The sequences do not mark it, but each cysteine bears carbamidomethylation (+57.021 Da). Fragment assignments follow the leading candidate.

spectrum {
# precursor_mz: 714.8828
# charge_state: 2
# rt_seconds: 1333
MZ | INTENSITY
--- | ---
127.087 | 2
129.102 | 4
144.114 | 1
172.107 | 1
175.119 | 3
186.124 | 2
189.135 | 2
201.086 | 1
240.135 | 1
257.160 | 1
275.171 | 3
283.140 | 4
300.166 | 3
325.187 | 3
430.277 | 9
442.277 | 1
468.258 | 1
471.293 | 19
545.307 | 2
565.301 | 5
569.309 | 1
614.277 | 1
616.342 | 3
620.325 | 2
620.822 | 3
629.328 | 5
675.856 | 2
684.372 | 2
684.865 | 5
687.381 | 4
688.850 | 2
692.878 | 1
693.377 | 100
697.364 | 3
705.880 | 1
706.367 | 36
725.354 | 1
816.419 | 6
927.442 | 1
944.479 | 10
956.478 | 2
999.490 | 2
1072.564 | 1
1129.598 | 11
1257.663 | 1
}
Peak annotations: a1 = 144.114, b1 = 172.107, y1 = 175.119, internal GK = 186.124, internal EA = 201.086, internal KQ = 257.160, b2-NH3 = 283.140, b2 = 300.166, y4 = 430.277, b4-NH3 = 468.258, y5 = 545.307, y11++ = 565.301, y6 = 616.342, y12-H2O++ = 620.325, y12-NH3++ = 620.822, y12++ = 629.328, y7 = 687.381, precursor-H2O++ = 705.880, precursor-NH3++ = 706.367, b6-NH3 = 725.354, y8 = 816.419, y9-NH3 = 927.442, y9 = 944.479, b9 = 999.490, y10 = 1072.564, y11 = 1129.598, y12 = 1257.663
Interpretation: [+43.0058]-KQGKQEAADAALR
Estimated confidence: 0.50
Alternatives: K[+43.0058]QGKQEAADAALR - 0.35

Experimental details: In terms of species, the sample is from Homo sapiens. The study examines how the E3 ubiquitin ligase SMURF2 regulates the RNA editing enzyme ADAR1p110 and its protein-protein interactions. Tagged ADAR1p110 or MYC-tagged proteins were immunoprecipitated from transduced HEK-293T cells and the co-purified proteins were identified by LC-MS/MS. Sample conditions: strain: HEK-293T; material: cells. Proteins were cut into peptides with trypsin. Tandem mass spectra were obtained on Q Exactive by means of HCD fragmentation.